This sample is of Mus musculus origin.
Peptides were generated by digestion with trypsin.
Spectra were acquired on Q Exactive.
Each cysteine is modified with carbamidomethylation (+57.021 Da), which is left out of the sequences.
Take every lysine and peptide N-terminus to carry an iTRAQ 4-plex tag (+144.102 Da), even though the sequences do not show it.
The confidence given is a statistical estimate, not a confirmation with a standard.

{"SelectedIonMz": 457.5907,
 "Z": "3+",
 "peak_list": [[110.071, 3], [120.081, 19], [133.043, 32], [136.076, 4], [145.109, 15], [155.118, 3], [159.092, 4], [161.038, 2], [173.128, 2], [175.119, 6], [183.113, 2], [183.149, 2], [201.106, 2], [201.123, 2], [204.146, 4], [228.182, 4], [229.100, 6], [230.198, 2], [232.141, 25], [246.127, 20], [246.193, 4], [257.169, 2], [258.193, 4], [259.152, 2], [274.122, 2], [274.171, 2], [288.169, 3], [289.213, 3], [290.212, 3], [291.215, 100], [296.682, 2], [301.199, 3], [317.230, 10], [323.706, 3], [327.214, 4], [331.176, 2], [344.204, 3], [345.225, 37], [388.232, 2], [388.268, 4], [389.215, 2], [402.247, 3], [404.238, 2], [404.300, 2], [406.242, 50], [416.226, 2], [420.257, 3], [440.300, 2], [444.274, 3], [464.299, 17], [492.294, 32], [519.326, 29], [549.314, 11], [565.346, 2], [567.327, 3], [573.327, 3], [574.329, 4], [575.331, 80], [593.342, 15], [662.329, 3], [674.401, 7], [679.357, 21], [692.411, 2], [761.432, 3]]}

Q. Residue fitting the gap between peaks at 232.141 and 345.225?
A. Spacing 113.084 -> leucine or isoleucine (L/I), residue mass 113.084.

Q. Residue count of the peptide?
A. Peptide length = 9 residues.

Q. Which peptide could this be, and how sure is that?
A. SIFTVCLDK, probability 0.99

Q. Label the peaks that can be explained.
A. 120.081 immonium F, 133.043 immonium C(cam), 145.109 tag ion, 173.128 int(TV-28), 183.113 int(TV-18), 201.123 int(TV), 204.146 a1, 232.141 b1, 246.127 int(CL-28), 274.122 int(CL), 291.215 y1, 317.230 a2, 327.214 b2-18, 331.176 y4-18^2+, 345.225 b2, 388.232 y2-18, 389.215 y2-17, 406.242 y2, 464.299 a3, 492.294 b3, 519.326 y3, 565.346 a4, 575.331 b4-18, 593.342 b4, 662.329 y4-17, 674.401 b5-18, 679.357 y4, 692.411 b5

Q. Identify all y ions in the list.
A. y1, y2, y3 and y4.